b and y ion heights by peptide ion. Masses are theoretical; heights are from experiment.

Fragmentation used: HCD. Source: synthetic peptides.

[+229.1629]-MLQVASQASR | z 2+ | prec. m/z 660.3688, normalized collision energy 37
x=175.119 y=59 (y1+)
x=262.151 y=9 (y2+)
x=361.211 y=82 (b1+)
x=461.247 y=7 (y4+)
x=474.295 y=46 (b2+)
x=548.279 y=14 (y5+)
x=602.353 y=100 (b3+)
x=619.316 y=33 (y6+)
x=701.422 y=61 (b4+)
x=718.384 y=31 (y7+)
x=772.459 y=45 (b5+)
x=846.443 y=42 (y8+)
x=859.491 y=27 (b6+)
x=959.527 y=68 (y9+)
x=987.549 y=12 (b7+)
x=1058.587 y=9 (b8+)

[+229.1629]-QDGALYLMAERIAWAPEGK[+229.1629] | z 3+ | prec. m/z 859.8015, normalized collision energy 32
x=330.200 y=11 (y4++)
x=358.229 y=27 (b1+)
x=376.276 y=29 (y1+)
x=433.297 y=70 (y2+)
x=473.256 y=59 (b2+)
x=530.277 y=12 (b3+)
x=628.869 y=41 (y9++)
x=659.393 y=100 (y4+)
x=714.398 y=17 (b5+)
x=728.909 y=11 (y11++)
x=730.430 y=41 (y5+)
x=739.387 y=35 (b11++)
x=831.448 y=22 (b13++)
x=877.462 y=19 (b6+)
x=916.509 y=21 (y6+)
x=924.487 y=37 (b14++)
x=932.503 y=16 (y14++)
x=960.006 y=42 (b15++)
x=987.546 y=16 (y7+)
x=990.546 y=21 (b7+)
x=1053.074 y=85 (y17++)
x=1073.054 y=33 (b17++)
x=1100.630 y=18 (y8+)
x=1110.588 y=41 (y18++)
x=1121.586 y=17 (b8+)

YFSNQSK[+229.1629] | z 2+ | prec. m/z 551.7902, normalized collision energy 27
x=311.139 y=46 (b2+)
x=353.208 y=8 (y4++)
x=376.276 y=39 (y1+)
x=396.724 y=21 (y5++)
x=398.171 y=15 (b3+)
x=463.308 y=100 (y2+)
x=470.258 y=17 (y6++)
x=512.214 y=7 (b4+)
x=591.366 y=36 (y3+)
x=640.273 y=12 (b5+)
x=705.409 y=24 (y4+)
x=727.305 y=2 (b6+)
x=792.441 y=84 (y5+)
x=939.510 y=3 (y6+)

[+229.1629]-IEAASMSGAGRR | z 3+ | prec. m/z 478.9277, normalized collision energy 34
x=166.114 y=5 (y2++)
x=175.119 y=100 (y1+)
x=230.143 y=5 (y4++)
x=258.654 y=15 (y5++)
x=302.170 y=26 (y6++)
x=343.254 y=16 (b1+)
x=367.690 y=15 (y7++)
x=388.242 y=7 (y3+)
x=411.206 y=12 (y8++)
x=446.725 y=15 (y9++)
x=459.279 y=15 (y4+)
x=472.297 y=25 (b2+)
x=482.243 y=38 (y10++)
x=516.300 y=23 (y5+)
x=543.334 y=42 (b3+)
x=546.764 y=34 (y11++)
x=603.332 y=41 (y6+)
x=614.371 y=58 (b4+)
x=630.832 y=36 (b11++)
x=701.403 y=77 (b5+)
x=832.444 y=8 (b6+)

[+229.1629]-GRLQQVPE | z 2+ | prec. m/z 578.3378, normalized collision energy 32
x=245.113 y=100 (y2+)
x=342.721 y=9 (b4++)
x=344.182 y=5 (y3+)
x=406.751 y=37 (b5++)
x=443.293 y=3 (b2+)
x=456.285 y=96 (b6++)
x=504.811 y=14 (b7++)
x=556.377 y=2 (b3+)
x=684.435 y=3 (b4+)
x=812.494 y=8 (b5+)
x=911.562 y=29 (b6+)

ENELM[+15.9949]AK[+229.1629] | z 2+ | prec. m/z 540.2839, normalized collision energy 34
x=244.093 y=14 (b2+)
x=354.220 y=11 (y4++)
x=373.135 y=22 (b3+)
x=376.276 y=53 (y1+)
x=447.313 y=100 (y2+)
x=486.219 y=3 (b4+)
x=594.348 y=63 (y3+)
x=707.432 y=17 (y4+)
x=836.475 y=5 (y5+)